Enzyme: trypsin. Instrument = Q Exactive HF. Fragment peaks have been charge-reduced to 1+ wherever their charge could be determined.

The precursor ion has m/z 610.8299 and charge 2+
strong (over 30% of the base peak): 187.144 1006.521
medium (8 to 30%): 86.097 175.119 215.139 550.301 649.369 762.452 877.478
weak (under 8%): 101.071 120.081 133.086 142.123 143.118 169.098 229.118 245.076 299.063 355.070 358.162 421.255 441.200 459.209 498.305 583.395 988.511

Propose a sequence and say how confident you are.
#1 TIEDLVEFVR (99%)

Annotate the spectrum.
[(175.119, "y1"), (421.255, "y3"), (550.301, "y4"), (649.369, "y5"), (762.452, "y6"), (877.478, "y7"), (1006.521, "y8"), (215.139, "b2"), (459.209, "b4"), (988.511, "y8-H2O"), (441.200, "b4-H2O"), (187.144, "a2"), (229.118, "internal DL"), (245.076, "internal ED"), (358.162, "internal IED"), (86.097, "imm(L/I)"), (120.081, "imm(F)")]

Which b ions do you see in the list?
b2 and b4.